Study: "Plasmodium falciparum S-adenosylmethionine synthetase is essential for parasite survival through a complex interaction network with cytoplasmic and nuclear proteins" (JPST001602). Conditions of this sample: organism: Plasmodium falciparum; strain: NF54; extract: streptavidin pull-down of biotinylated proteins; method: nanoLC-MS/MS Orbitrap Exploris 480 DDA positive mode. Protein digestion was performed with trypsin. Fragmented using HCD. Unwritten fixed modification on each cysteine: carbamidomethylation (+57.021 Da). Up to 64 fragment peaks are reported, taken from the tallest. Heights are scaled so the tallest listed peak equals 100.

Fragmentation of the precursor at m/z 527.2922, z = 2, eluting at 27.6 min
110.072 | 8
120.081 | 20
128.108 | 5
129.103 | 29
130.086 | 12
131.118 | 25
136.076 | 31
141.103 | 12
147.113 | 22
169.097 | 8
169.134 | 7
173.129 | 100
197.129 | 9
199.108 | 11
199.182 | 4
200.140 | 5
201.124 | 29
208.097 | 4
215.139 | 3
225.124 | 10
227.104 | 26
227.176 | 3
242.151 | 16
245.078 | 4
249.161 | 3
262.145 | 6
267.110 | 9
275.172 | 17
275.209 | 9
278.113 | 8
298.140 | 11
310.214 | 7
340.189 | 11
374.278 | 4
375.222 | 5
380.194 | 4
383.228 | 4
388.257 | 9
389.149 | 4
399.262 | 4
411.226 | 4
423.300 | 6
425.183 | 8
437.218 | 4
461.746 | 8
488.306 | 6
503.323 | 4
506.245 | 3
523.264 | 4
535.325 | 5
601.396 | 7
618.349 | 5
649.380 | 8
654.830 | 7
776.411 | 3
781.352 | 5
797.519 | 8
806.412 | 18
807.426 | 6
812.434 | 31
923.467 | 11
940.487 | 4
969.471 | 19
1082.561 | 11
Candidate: LQYNFIGAK
Confidence: very strong, 99%
Not ruled out: n/a
PTMs: none; Molecular formula: C50H76N12O13; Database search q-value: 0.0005; Neutral mass: 1052.570 Da; Residues whose order the peaks leave open: Y3-N4, G7-A8
Peaks accounted for:
147.11	y1
275.17	y3
388.26	y4
535.33	y5
812.43	y7
940.49	y8
242.15	b2
129.10	y1-H2O
130.09	y1-NH3
200.14	y2-H2O
201.12	y2-NH3
923.47	y8-NH3
225.12	b2-NH3
425.18	internal YNF
120.08	immonium F
136.08	immonium Y